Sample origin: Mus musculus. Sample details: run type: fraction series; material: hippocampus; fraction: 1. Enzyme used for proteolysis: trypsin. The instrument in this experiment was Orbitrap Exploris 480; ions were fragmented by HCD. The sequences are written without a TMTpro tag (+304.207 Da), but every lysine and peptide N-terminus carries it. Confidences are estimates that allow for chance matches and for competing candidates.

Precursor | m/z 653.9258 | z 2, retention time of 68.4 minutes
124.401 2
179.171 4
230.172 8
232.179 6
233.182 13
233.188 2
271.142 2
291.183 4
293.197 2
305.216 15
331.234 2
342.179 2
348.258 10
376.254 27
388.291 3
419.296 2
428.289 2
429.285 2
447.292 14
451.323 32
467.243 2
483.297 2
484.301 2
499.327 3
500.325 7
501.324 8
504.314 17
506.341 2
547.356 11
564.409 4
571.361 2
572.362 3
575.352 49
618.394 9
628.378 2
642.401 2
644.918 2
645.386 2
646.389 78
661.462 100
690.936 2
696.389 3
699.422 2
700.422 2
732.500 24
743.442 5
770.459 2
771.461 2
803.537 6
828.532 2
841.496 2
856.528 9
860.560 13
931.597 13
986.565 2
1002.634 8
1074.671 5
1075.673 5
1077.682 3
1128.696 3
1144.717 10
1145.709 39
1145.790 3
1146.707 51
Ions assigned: 451.323 y1 | 564.409 y2 | 661.462 y3 | 732.500 y4 | 803.537 y5 | 860.560 y6 | 931.597 y7 | 376.254 b1 | 447.292 b2 | 504.314 b3 | 575.352 b4 | 646.389 b5 | 743.442 b6 | 856.528 b7 | 429.285 b2-H2O | 628.378 b5-H2O | 348.258 a1 | 419.296 a2 | 547.356 a4 | 618.394 a5 | 828.532 a7 | 644.918 precursor-H2O^2 | 271.142 int AGAA | 305.216 intact tag
Candidate: AAGAAPLK
Confidence in the match: very strong
Mods: only the fixed ones; Elemental formula: C47[13C]14H105N11[15N]4O15; Monoisotopic mass: 1305.8266 Da; Error: +8.0 ppm; Intensity explained: 67%; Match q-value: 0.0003; Protein match: Protein bassoon (Bsn, O88737); Location: 546-553; Organism: Mus musculus; Measured neutral mass: 1305.837 Da; Order not fixed by the main ion series: none